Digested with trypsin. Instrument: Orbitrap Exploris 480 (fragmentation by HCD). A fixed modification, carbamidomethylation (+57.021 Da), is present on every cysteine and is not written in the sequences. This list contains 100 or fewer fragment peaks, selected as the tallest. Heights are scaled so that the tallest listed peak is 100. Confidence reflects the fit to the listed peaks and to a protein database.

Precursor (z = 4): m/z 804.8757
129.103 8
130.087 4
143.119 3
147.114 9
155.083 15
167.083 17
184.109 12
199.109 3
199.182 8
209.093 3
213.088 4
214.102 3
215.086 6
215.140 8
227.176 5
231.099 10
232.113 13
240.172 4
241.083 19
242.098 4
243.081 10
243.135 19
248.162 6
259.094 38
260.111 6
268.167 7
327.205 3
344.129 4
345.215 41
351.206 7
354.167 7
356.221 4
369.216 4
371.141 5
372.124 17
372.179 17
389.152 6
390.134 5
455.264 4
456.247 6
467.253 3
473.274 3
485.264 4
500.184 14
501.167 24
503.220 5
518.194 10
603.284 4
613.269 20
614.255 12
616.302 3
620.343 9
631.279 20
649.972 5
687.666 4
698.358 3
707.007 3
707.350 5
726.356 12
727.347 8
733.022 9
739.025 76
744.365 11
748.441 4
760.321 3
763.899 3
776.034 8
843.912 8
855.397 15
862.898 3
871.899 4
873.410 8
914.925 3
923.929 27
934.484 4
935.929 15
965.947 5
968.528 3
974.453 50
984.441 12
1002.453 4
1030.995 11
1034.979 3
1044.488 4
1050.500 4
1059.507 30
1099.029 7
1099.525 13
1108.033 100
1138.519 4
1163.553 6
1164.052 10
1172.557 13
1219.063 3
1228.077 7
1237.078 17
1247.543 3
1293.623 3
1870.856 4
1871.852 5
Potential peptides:
1) QMEELIEEPGLTCCICREGYKFQPTK (confidence 0.99)
Elemental formula: C137H218N36O45S4; Intensity explained: 85%; Bonds covered: 21 of 25; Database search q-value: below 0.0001; Observed mass: 3215.474 Da
Annotation: y1 (147.114), y2 (248.162), y3 (345.215), y4 (473.274), y5 (620.343), y6 (748.441), y8 (968.528), y11^2 (707.350), y12^2 (763.899), y13^2 (843.912), y14^2 (923.929), y15^2 (974.453), y15^3 (649.972), y16^2 (1030.995), y16^3 (687.666), y17^2 (1059.507), y18^2 (1108.033), y18^3 (739.025), y19^2 (1172.557), y20^2 (1237.078), y21^2 (1293.623), b2 (260.111), b3 (389.152), b4 (518.194), b5 (631.279), b6 (744.365), b7 (873.410), b8 (1002.453), y1-H2O (129.103), y1-NH3 (130.087), y3-H2O (327.205), y4-H2O (455.264), y14-H2O^2 (914.925), y15-NH3^2 (965.947), y17-H2O^2 (1050.500), y18-H2O^2 (1099.029), y18-NH3^2 (1099.525), y19-H2O^2 (1163.553), y19-NH3^2 (1164.052), y20-H2O^2 (1228.077), b2-H2O (242.098), b2-NH3 (243.081), b3-H2O (371.141), b3-NH3 (372.124), b4-H2O (500.184), b4-NH3 (501.167), b5-H2O (613.269), b5-NH3 (614.255), b6-H2O (726.356), b7-H2O (855.397), b8-H2O (984.441), b10-H2O (1138.519), a2 (232.113), a5 (603.284), internal PG (155.083), internal PT (199.109), internal LI-CO (199.182), internal LT (215.140), internal LI (227.176), internal EE-CO (231.099), internal EE-H2O (241.083), internal EL (243.135), internal EE (259.094), internal PGL (268.167), internal EEL-H2O (354.167), internal ELI (356.221), internal PGLT (369.216), internal EEL (372.179), internal MEE (390.134), internal EELI (485.264), internal MEEL (503.220)